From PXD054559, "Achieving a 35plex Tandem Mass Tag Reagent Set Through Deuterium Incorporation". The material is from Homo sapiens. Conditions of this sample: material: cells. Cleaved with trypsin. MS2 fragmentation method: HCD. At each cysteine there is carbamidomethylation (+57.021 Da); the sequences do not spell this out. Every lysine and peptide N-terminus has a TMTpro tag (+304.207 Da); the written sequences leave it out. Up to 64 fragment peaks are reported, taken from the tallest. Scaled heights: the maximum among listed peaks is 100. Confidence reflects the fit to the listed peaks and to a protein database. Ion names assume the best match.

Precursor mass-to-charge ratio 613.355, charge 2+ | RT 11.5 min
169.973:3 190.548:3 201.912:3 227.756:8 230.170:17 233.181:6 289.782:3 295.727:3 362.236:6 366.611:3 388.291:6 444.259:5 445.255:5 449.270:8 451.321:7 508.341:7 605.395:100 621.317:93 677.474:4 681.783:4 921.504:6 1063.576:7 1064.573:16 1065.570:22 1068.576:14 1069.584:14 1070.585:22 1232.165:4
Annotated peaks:
y1	451.321
y2	508.341
y3	605.395
b1	362.236
b2	449.270
b4	621.317
Matches: {"GSGDPGK": "95%"}
Modifications: only the fixed ones
Calculated monoisotopic mass: 1224.6959 Da
Matched intensity: 55%
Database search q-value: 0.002
Organism: Homo sapiens
Measured neutral mass: 1224.695 Da
Residues the ladder does not order: G3-D4